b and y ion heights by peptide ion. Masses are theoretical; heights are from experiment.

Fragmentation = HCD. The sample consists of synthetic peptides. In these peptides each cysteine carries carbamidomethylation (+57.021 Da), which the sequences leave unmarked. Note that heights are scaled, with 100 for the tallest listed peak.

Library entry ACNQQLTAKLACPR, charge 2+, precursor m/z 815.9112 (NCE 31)
* {815.456, 100} (y7)
* {916.503, 83} (y8)
* {1029.587, 65} (y9)
* {616.324, 50} (y5)
* {700.377, 49} (y12 2+)
* {1157.646, 40} (y10)
* {503.239, 36} (y4)
* {744.419, 34} (y6)
* {232.075, 26} (b2)
* {432.202, 24} (y3)
* {272.172, 23} (y2)
* {474.177, 21} (b4)
* {602.235, 18} (b5)
* {780.393, 15} (y13 2+)
* {1128.583, 11} (b10)
* {643.356, 11} (y11 2+)
* {715.319, 10} (b6)
* {346.118, 10} (b3)
* {1199.620, 7} (b11)
* {1399.747, 7} (y12)
* {175.119, 4} (y1)
* {887.404, 4} (b8)
* {1285.704, 4} (y11)
* {579.327, 4} (y10 2+)
* {1359.651, 3} (b12)

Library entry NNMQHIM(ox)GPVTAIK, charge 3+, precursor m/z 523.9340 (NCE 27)
* {671.354, 100} (y12 2+)
* {541.805, 49} (y10 2+)
* {229.093, 39} (b2)
* {147.113, 39} (y1)
* {605.834, 38} (y11 2+)
* {685.424, 36} (y7)
* {728.376, 36} (y13 2+)
* {832.460, 19} (y8)
* {432.282, 17} (y4)
* {314.705, 15} (y6 2+)
* {628.403, 11} (y6)
* {260.197, 11} (y2)
* {473.276, 9} (y9 2+)
* {343.216, 8} (y7 2+)
* {331.234, 7} (y3)
* {945.544, 7} (y9)
* {620.284, 6} (b11 2+)

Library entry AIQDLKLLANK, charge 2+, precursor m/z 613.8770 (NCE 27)
* {1042.625, 100} (y9)
* {185.128, 77} (b2)
* {914.567, 72} (y8)
* {147.113, 51} (y1)
* {428.214, 37} (b4)
* {782.477, 37} (b7)
* {261.156, 33} (y2)
* {686.456, 33} (y6)
* {799.540, 32} (y7)
* {445.277, 30} (y4)
* {332.193, 30} (y3)
* {578.358, 26} (y10 2+)
* {966.598, 25} (b9)
* {895.561, 19} (b8)
* {558.361, 19} (y5)
* {313.187, 18} (b3)
* {541.298, 15} (b5)

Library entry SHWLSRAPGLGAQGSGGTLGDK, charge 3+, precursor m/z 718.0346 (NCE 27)
* {964.503, 100} (y20 2+)
* {225.098, 82} (b2)
* {871.463, 40} (y19 2+)
* {411.178, 27} (b3)
* {814.921, 24} (y18 2+)
* {791.389, 21} (y9)
* {681.357, 16} (b13 2+)
* {617.328, 14} (b12 2+)
* {581.809, 11} (b11 2+)
* {919.448, 9} (y10)
* {524.257, 8} (y12 2+)
* {524.262, 8} (b4)
* {553.299, 8} (b10 2+)
* {1047.506, 8} (y12)
* {657.836, 8} (y15 2+)
* {147.113, 7} (y1)
* {319.161, 6} (y3)
* {838.432, 5} (b7)
* {693.355, 4} (y16 2+)

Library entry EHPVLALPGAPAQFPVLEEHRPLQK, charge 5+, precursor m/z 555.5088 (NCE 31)
* {673.383, 100} (y11 2+)
* {647.351, 75} (b6)
* {760.435, 26} (b7)
* {575.322, 25} (y9 2+)
* {746.917, 23} (y12 2+)
* {894.991, 22} (y15 2+)
* {449.258, 21} (y11 3+)
* {576.314, 20} (b5)
* {672.034, 18} (y18 3+)
* {596.997, 16} (y15 3+)
* {267.109, 16} (b2)
* {624.857, 15} (y10 2+)
* {778.468, 10} (y6)
* {1036.553, 9} (y8)
* {485.308, 9} (y4)
* {147.113, 8} (y1)
* {463.230, 8} (b4)
* {846.465, 8} (y14 2+)
* {1149.637, 8} (y9)
* {810.946, 8} (y13 2+)
* {1345.759, 8} (y11)
* {907.511, 6} (y7)
* {985.547, 6} (b10)
* {959.021, 5} (y17 2+)
* {389.738, 5} (y6 2+)
* {518.780, 4} (y8 2+)
* {454.259, 4} (y7 2+)
* {620.676, 3} (y16 3+)
* {324.179, 3} (b6 2+)
* {641.409, 3} (y5)
* {914.509, 3} (b9)
* {498.281, 3} (y12 3+)
* {275.171, 3} (y2)
* {364.162, 2} (b3)
* {457.758, 2} (b9 2+)
* {930.510, 2} (y16 2+)
* {380.721, 2} (b7 2+)
* {876.475, 2} (b24 3+)
* {493.277, 2} (b10 2+)
* {541.803, 1} (b11 2+)
* {1492.827, 1} (y12)

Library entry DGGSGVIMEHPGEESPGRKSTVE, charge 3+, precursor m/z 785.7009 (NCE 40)
* {173.056, 100} (b2)
* {1372.670, 80} (y13)
* {230.077, 72} (b3)
* {873.479, 43} (y8)
* {960.511, 36} (y9)
* {686.839, 28} (y13 2+)
* {1275.618, 24} (y12)
* {374.131, 22} (b5)
* {148.060, 17} (y1)
* {1089.553, 13} (y10)
* {473.199, 12} (b6)
* {317.109, 12} (b4)
* {755.368, 10} (y14 2+)
* {1218.596, 10} (y11)
* {885.410, 9} (y16 2+)
* {941.952, 8} (y17 2+)
* {563.304, 6} (y5)
* {638.312, 5} (y12 2+)
* {719.405, 5} (y6)
* {247.129, 4} (y2)
* {437.243, 4} (y8 2+)
* {819.890, 4} (y15 2+)
* {480.759, 4} (y9 2+)
* {776.426, 3} (y7)

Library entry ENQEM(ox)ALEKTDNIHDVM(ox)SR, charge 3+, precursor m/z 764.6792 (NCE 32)
* {760.341, 100} (y6)
* {623.282, 62} (y5)
* {380.674, 56} (y6 2+)
* {666.322, 48} (y11 2+)
* {508.255, 47} (y4)
* {787.386, 46} (y13 2+)
* {730.844, 42} (y12 2+)
* {822.904, 38} (y14 2+)
* {1203.542, 31} (y10)
* {896.422, 29} (y15 2+)
* {960.943, 23} (y16 2+)
* {244.093, 21} (b2)
* {409.186, 21} (y3)
* {372.151, 20} (b3)
* {1102.495, 20} (y9)
* {175.119, 19} (y1)
* {262.151, 17} (y2)
* {602.275, 16} (y10 2+)
* {987.468, 16} (y8)
* {873.425, 13} (y7)
* {1331.637, 12} (y11)
* {551.751, 12} (y9 2+)
* {501.194, 11} (b4)
* {494.237, 11} (y8 2+)

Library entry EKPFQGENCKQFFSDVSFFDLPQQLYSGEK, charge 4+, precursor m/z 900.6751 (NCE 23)
* {1049.526, 100} (y9)
* {525.267, 77} (y9 2+)
* {1219.542, 41} (b20 2+)
* {1006.476, 21} (b25 3+)
* {1088.494, 14} (b18 2+)
* {583.272, 14} (y5)
* {824.415, 13} (y7)
* {1276.083, 12} (b21 2+)
* {971.444, 12} (b16 2+)
* {1014.960, 12} (b17 2+)
* {921.909, 11} (b15 2+)
* {581.809, 10} (y10 2+)
* {696.356, 10} (y6)
* {420.209, 9} (y4)
* {952.473, 9} (y8)
* {147.113, 8} (y1)
* {1162.028, 5} (b19 2+)
* {258.145, 4} (b2)
* {1162.610, 4} (y10)
* {864.396, 4} (b14 2+)
* {333.177, 3} (y3)
* {879.441, 3} (y15 2+)
* {786.391, 3} (y13 2+)
* {837.413, 3} (y21 3+)
* {820.880, 3} (b13 2+)
* {630.325, 3} (b5)
* {1127.539, 3} (y19 2+)
* {1033.478, 3} (y26 3+)
* {813.363, 3} (b20 3+)
* {673.812, 2} (b11 2+)

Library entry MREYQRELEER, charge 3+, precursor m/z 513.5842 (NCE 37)
* {304.162, 100} (y2)
* {618.296, 79} (b9 2+)
* {175.119, 72} (y1)
* {626.302, 65} (y9 2+)
* {675.331, 49} (y5)
* {546.288, 40} (y4)
* {433.204, 38} (y3)
* {561.781, 37} (y8 2+)
* {682.817, 33} (b10 2+)
* {497.232, 30} (b7 2+)
* {580.255, 23} (b4)
* {417.191, 21} (b3)
* {553.774, 21} (b8 2+)
* {708.313, 19} (b5)
* {432.711, 19} (b6 2+)
* {288.149, 12} (b2)
* {480.249, 4} (y7 2+)
* {416.220, 3} (y6 2+)
* {273.648, 3} (y4 2+)
* {864.414, 2} (b6)
* {1106.541, 1} (b8)

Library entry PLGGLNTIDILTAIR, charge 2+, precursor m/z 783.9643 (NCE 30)
* {1356.785, 100} (y13)
* {1129.658, 80} (y10)
* {801.483, 70} (y7)
* {914.567, 49} (y8)
* {1015.615, 45} (y9)
* {211.144, 44} (b2)
* {325.187, 42} (b4)
* {686.456, 31} (y6)
* {268.166, 28} (b3)
* {438.271, 25} (b5)
* {573.372, 23} (y5)
* {460.288, 19} (y4)
* {1299.763, 18} (y12)
* {175.119, 16} (y1)
* {552.314, 15} (b6)
* {1242.742, 14} (y11)
* {766.446, 13} (b8)
* {359.240, 11} (y3)
* {881.473, 11} (b9)
* {1469.869, 10} (y14)
* {735.438, 9} (y14 2+)
* {653.362, 9} (b7)
* {288.203, 7} (y2)
* {994.557, 4} (b10)
* {1107.641, 2} (b11)

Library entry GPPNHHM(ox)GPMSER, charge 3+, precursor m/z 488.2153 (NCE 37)
* {155.081, 100} (b2)
* {654.782, 80} (y11 2+)
* {823.344, 80} (y7)
* {960.403, 80} (y8)
* {480.705, 61} (y8 2+)
* {175.119, 49} (y1)
* {549.234, 48} (y9 2+)
* {676.308, 44} (y6)
* {606.256, 34} (y10 2+)
* {391.194, 28} (y3)
* {522.234, 21} (y4)
* {619.287, 10} (y5)
* {640.295, 10} (b6)
* {580.242, 9} (b11 2+)
* {503.236, 7} (b5)
* {252.134, 6} (b3)
* {304.162, 5} (y2)

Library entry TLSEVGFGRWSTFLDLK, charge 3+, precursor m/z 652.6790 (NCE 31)
* {871.449, 100} (y15 2+)
* {260.197, 27} (y2)
* {713.878, 27} (y12 2+)
* {215.139, 24} (b2)
* {763.412, 19} (y13 2+)
* {147.113, 10} (y1)
* {827.933, 10} (y14 2+)
* {375.224, 6} (y3)
* {302.171, 4} (b3)
* {927.991, 4} (y16 2+)
* {431.214, 3} (b4)
* {685.367, 3} (y11 2+)
* {488.308, 3} (y4)
* {611.833, 2} (y10 2+)
* {635.376, 2} (y5)
* {736.424, 1} (y6)
* {823.456, 1} (y7)
* {734.372, 1} (b7)
* {1222.658, 1} (y10)
* {530.282, 1} (b5)
* {1009.535, 1} (y8)
* {1426.748, 1} (y12)

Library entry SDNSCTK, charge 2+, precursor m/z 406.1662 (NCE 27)
* {609.266, 100} (y5)
* {203.066, 44} (b2)
* {495.223, 38} (y4)
* {724.293, 31} (y6)
* {408.191, 15} (y3)
* {248.160, 14} (y2)
* {147.113, 10} (y1)
* {317.109, 3} (b3)
* {404.141, 2} (b4)
* {305.137, 1} (y5 2+)
* {362.650, 1} (y6 2+)

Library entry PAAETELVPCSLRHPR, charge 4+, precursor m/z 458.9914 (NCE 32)
* {511.769, 100} (y8 2+)
* {599.267, 14} (b6)
* {561.303, 11} (y9 2+)
* {341.515, 11} (y8 3+)
* {617.846, 10} (y10 2+)
* {712.351, 8} (b7)
* {463.243, 7} (y7 2+)
* {369.177, 6} (b4)
* {240.134, 4} (b3)
* {175.119, 4} (y1)
* {169.097, 4} (b2)
* {409.231, 3} (y3)
* {470.225, 3} (b5)
* {272.172, 2} (y2)
* {383.228, 1} (y6 2+)
* {682.367, 1} (y11 2+)
* {555.623, 1} (y14 3+)
* {412.233, 1} (y10 3+)